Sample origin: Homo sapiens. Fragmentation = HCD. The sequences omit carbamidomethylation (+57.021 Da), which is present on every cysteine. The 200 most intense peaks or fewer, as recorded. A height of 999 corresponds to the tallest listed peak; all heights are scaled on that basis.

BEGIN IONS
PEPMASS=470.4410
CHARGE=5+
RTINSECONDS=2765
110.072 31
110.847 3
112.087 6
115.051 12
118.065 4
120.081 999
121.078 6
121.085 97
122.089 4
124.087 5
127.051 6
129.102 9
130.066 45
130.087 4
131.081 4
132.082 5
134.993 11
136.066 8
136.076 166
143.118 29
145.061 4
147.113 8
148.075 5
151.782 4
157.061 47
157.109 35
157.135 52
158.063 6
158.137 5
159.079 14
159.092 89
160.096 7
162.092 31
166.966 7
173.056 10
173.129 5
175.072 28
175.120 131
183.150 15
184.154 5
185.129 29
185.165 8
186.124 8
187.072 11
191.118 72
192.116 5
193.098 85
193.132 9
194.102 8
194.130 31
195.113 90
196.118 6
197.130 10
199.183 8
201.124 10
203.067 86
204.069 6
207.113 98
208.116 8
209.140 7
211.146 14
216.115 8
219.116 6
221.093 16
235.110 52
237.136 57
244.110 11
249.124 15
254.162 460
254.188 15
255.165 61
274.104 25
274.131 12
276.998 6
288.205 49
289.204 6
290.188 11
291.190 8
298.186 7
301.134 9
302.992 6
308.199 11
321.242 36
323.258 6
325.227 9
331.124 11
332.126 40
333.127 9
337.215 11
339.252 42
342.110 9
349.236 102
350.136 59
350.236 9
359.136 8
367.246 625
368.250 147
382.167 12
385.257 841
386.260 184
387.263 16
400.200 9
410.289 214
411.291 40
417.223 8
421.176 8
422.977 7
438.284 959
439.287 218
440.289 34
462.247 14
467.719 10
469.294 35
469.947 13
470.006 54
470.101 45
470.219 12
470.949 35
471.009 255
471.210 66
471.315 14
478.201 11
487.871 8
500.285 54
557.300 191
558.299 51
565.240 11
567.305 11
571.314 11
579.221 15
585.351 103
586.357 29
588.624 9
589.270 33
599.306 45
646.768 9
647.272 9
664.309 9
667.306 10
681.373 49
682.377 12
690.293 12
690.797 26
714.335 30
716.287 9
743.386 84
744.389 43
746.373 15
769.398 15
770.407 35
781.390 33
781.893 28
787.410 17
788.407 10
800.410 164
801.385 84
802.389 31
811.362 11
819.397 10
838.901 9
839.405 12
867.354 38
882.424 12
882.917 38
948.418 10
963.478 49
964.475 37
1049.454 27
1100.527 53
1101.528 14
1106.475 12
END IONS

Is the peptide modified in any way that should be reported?
Nope.

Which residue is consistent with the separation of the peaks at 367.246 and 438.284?
A gap of 71.038 fits alanine (A), residue mass 71.037.

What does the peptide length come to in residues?
21 amino acid residues.

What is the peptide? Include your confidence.
RPLAFSDAGPHVHYGWGDPIR (confidence 0.99)

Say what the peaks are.
y1 175.12 | y2 288.21 | y3 385.26 | y3 2+ 193.13 | y4 500.29 | y5 557.30 | y6 743.39 | y7 800.41 | y8 963.48 | y9 1100.53 | y14 2+ 781.39 | y15 2+ 838.90 | y16 2+ 882.42 | y16 3+ 588.62 | b2 254.16 | b3 367.25 | b4 438.28 | b5 585.35 | b7 787.41 | y1-H2O 157.11 | b2-NH3 237.14 | b3-H2O 349.24 | b7-H2O 769.40 | a3 339.25 | a4 410.29 | internal GD-CO 145.06 | internal LA-CO 157.14 | internal DA-CO 159.08 | internal GD 173.06 | internal SD-CO 175.07 | internal PL-CO 183.15 | internal LA 185.13 | internal DA 187.07 | internal YG-CO 193.10 | internal SD 203.07 | internal FS-CO 207.11 | internal PL 211.15 | internal GW-CO 216.12 | internal YG 221.09 | internal FS 235.11 | internal GW 244.11 | internal SDA 274.10 | internal SDAG 331.12 | internal FSD-H2O 332.13 | internal FSD 350.14 | internal WGD 359.14 | internal VHY 400.20 | internal AFSD 421.18 | immonium H 110.07 | immonium R-NH3 112.09 | immonium F 120.08 | immonium Y 136.08 | immonium W 159.09 | immonium F isotope 121.09 | immonium F 2nd isotope 122.09 | internal LA-CO isotope 158.14 | immonium W isotope 160.10 | internal PL-CO isotope 184.15 | internal YG-CO isotope 194.10 | internal SD isotope 204.07 | internal FS-CO isotope 208.12 | b2 isotope 255.17 | internal FSD-H2O isotope 333.13 | b3-H2O isotope 350.24 | b3 isotope 368.25 | y3 isotope 386.26 | y3 2nd isotope 387.26 | a4 isotope 411.29 | b4 isotope 439.29 | b4 2nd isotope 440.29 | y5 isotope 558.30 | b5 isotope 586.36 | y6 isotope 744.39 | y14 2+ isotope 781.89 | b7 isotope 788.41 | y15 2+ isotope 839.41 | y8 isotope 964.48 | y9 isotope 1101.53